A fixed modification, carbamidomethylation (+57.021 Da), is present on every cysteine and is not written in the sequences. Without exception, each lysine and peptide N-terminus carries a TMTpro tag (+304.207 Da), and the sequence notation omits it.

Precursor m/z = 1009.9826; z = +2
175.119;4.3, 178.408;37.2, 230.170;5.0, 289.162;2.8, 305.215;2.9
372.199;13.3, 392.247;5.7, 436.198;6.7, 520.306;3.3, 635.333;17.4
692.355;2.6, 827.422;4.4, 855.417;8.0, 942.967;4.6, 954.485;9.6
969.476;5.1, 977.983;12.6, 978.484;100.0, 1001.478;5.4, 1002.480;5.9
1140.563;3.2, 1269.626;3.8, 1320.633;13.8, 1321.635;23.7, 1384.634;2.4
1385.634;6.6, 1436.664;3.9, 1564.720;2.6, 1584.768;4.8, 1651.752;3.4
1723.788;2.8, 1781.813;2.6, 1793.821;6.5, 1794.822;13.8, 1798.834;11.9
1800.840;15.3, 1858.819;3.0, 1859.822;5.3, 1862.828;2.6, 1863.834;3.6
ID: SQDGYVWQVTDM(ox)NR, 99%
Molecular formula: C80[13C]7H132N22[15N]2O29S
Precursor mass error: +0.9 ppm
Backbone bonds with an ion: 10 of 13
From protein: RNA-binding protein RO60 (RO60, P10155)
Location: 19-32
Protein's organism: Homo sapiens
Observed mass: 2017.951 Da
Termini: one end was not made by the enzyme
Order taken from the database: Q8-D11
Fragment matches:
- y1, 175.119
- y2, 289.162
- intact tag, 305.215
- y3-CH4SO, 372.199
- b1, 392.247
- y3, 436.198
- b2, 520.306
- b3, 635.333
- b4, 692.355
- a5, 827.422
- b5, 855.417
- b6, 954.485
- precursor-CH4SO(2+), 977.983
- precursor-NH3(2+), 1001.478
- b7, 1140.563
- y11-CH4SO, 1320.633
- y11, 1384.634

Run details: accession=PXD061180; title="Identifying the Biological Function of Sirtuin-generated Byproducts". The sample analysed here came from Homo sapiens. Sample details: strain: HCT116; material: cell lysate; extract: soluble fraction after 48-58 °C heat gradient; multiplexed treatments: water control, O-acetyl-ADP-ribose, ADP-ribose, nicotinamide, NAD, AMP (1 mM each). Proteins were digested with trypsin. The fragmentation method was HCD, and the measurements were made on Orbitrap Fusion Lumos.